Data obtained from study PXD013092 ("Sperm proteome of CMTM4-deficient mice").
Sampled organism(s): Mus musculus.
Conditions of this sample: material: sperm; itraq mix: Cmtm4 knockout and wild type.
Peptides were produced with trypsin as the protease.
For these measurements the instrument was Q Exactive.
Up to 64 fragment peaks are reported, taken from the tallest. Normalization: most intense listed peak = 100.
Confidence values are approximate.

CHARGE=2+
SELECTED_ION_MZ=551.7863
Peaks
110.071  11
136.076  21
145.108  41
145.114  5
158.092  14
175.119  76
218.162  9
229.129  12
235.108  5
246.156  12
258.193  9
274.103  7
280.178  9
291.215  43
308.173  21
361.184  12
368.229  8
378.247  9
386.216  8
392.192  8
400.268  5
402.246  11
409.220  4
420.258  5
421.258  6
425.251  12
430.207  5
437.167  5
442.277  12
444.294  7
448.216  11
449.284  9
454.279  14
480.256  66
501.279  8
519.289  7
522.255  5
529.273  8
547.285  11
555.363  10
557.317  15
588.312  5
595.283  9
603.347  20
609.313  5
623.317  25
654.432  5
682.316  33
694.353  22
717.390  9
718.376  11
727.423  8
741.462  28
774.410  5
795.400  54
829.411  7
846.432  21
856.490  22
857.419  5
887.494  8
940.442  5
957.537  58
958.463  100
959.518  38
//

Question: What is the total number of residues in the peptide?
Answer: Number of residues: 8.

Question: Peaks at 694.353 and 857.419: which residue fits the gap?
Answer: The two peaks differ by 163.066; this matches tyrosine (Y), residue mass 163.063.

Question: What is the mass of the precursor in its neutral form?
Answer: A neutral mass of 1101.558 Da follows from (m/z − 1.00728) × 2.

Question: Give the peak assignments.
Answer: 175.119 is y1 | 246.156 is y2 | 409.220 is y3 | 480.256 is y4 | 595.283 is y5 | 682.316 is y6 | 795.400 is y7 | 308.173 is b1 | 421.258 is b2 | 623.317 is b4 | 694.353 is b5 | 857.419 is b6 | 158.092 is y1-NH3 | 229.129 is y2-NH3 | 392.192 is y3-NH3 | 280.178 is a1 | 274.103 is int. SN[Deamidated]A | 437.167 is int. SN[Deamidated]AY | 136.076 is imm. Y | 145.108 is whole tag

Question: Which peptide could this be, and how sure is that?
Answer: [iTRAQ4plex]-YLSN[Deamidated]AYAR
Est. probability: 99%
Other contenders: -

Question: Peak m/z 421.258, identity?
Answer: The annotation at m/z 421.258 is b2, which stands for the first 2 residues (YL), charge 1+.

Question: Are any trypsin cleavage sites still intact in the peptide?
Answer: No missed sites.